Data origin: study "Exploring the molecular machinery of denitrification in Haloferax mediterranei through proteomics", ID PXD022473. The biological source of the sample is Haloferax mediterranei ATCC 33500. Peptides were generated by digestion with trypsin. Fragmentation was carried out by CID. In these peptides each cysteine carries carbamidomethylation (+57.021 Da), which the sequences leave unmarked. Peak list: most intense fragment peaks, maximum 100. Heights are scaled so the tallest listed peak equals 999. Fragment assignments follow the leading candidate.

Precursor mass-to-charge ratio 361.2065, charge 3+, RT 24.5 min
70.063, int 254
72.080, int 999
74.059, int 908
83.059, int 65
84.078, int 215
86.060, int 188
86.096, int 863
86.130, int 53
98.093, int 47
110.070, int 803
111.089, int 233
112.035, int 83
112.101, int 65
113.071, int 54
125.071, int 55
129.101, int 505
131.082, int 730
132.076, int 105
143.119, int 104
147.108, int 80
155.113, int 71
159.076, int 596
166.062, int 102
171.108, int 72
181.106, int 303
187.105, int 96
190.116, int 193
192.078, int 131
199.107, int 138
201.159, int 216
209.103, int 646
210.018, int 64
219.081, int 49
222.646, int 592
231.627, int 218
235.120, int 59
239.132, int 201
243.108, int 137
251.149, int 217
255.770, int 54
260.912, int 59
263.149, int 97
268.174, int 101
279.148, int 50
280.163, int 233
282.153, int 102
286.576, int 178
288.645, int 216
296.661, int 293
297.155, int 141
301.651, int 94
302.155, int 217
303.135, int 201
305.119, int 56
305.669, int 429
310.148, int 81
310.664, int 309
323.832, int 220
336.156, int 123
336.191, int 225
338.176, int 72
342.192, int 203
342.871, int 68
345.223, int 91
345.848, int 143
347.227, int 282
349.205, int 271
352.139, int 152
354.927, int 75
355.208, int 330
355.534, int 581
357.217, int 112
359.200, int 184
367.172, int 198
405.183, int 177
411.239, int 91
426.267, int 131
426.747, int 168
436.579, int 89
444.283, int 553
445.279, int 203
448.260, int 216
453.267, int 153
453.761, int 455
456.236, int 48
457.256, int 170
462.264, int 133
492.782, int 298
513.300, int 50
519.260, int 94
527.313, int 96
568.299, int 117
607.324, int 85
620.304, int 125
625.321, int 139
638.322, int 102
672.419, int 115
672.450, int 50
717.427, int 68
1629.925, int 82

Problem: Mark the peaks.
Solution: 74.06 (y1^2+ +K); 347.23 (y3 +TV); 444.28 (y4 +P); 222.65 (y4^2+); 426.75 (y8^2+); 462.26 (y9^2+ +A); 159.08 (b2 +GT); 367.17 (b4 +AH); 638.32 (b7 +LGT); 129.10 (y1-H2O); 426.27 (y4-H2O); 527.31 (y5-H2O); 453.27 (y9-H2O^2+); 453.76 (y9-NH3^2+); 231.63 (b5-H2O^2+); 519.26 (b6-H2O); 620.30 (b7-H2O); 310.66 (b7-H2O^2+); 131.08 (a2); 355.21 (precursor-H2O^3+); 355.53 (precursor-NH3^3+); 181.11 (internal AH-CO); 199.11 (internal TP); 209.10 (internal AH); 251.15 (internal HL); 310.15 (internal TAH); 70.06 (P immonium); 72.08 (V immonium); 86.10 (L/I immonium); 110.07 (H immonium)

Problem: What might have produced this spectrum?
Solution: GTAHLGTPTVK
Estimated confidence: confident
Next best: nothing close

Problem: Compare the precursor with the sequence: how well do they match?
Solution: Calculated m/z: 361.2049; error: +4.5 ppm.

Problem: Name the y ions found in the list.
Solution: y1, y3, y4, y8 and y9.

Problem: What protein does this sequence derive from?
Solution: Dimethyl sulfoxide reductase (dmsA, I3R6N6), residues 628 to 638.